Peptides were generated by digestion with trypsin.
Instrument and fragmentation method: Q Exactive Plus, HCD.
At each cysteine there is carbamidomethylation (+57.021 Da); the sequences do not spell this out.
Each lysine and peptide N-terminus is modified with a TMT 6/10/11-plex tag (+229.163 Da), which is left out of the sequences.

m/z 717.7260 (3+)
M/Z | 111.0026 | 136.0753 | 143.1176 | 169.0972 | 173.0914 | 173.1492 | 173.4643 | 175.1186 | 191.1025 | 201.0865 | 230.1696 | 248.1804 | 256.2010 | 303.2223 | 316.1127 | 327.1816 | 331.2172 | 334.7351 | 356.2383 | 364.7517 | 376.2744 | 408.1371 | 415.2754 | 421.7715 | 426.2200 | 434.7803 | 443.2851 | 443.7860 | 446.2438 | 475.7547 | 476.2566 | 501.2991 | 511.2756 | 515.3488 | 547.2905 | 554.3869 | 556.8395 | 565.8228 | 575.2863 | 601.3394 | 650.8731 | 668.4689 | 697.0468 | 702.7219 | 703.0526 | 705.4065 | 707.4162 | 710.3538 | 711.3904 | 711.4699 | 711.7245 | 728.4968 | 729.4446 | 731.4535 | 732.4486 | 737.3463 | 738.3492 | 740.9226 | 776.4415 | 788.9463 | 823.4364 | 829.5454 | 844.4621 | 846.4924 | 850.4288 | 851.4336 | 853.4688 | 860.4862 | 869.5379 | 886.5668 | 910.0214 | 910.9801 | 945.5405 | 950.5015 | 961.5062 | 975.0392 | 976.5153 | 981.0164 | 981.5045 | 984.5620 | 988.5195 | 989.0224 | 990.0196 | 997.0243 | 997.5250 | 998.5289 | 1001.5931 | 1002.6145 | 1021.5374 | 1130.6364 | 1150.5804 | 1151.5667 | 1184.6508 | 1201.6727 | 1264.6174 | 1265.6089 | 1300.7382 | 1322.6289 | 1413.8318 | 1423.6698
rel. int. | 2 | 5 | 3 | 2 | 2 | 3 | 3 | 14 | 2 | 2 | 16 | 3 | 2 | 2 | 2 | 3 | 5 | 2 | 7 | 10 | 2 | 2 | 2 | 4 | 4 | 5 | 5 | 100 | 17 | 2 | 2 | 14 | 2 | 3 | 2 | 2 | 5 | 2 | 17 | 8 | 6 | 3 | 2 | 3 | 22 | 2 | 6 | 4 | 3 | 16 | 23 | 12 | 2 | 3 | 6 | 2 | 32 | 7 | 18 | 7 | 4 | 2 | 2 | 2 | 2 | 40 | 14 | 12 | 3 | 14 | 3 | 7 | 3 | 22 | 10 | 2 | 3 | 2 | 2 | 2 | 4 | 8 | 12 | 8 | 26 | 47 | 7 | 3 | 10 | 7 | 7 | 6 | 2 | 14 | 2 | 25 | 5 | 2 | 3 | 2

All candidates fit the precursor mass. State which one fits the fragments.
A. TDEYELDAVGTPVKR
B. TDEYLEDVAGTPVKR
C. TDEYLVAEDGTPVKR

Candidate C. Matched b and y ions by option: 20 for A, 23 for B and 32 for C.

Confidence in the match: 99%
Peak annotations: {"175.1186": "y1", "728.4968": "y4", "364.7517": "y4²⁺", "829.5454": "y5", "415.2754": "y5²⁺", "886.5668": "y6", "443.7860": "y6²⁺", "1001.5931": "y7", "501.2991": "y7²⁺", "1130.6364": "y8", "565.8228": "y8²⁺", "1201.6727": "y9", "601.3394": "y9²⁺", "1300.7382": "y10", "650.8731": "y10²⁺", "1413.8318": "y11", "707.4162": "y11²⁺", "788.9463": "y12²⁺", "853.4688": "y13²⁺", "910.9801": "y14²⁺", "331.2172": "b1", "446.2438": "b2", "575.2863": "b3", "738.3492": "b4", "851.4336": "b5", "950.5015": "b6", "1021.5374": "b7", "1150.5804": "b8", "1265.6089": "b9", "1322.6289": "b10", "1423.6698": "b11", "989.0224": "b14²⁺", "515.3488": "y2-NH3", "711.4699": "y4-NH3", "356.2383": "y4-NH3²⁺", "869.5379": "y6-NH3", "434.7803": "y6-H2O²⁺", "984.5620": "y7-NH3", "1184.6508": "y9-NH3", "844.4621": "y13-H2O²⁺", "303.2223": "a1", "547.2905": "a3", "710.3538": "a4", "823.4364": "a5", "711.7245": "precursor-H2O³⁺", "173.0914": "int(AE-CO)", "201.0865": "int(AE)", "316.1127": "int(AED)", "408.1371": "int(DEY)", "554.3869": "int(PVK)", "136.0753": "imm. Y", "230.1696": "cleaved tag"}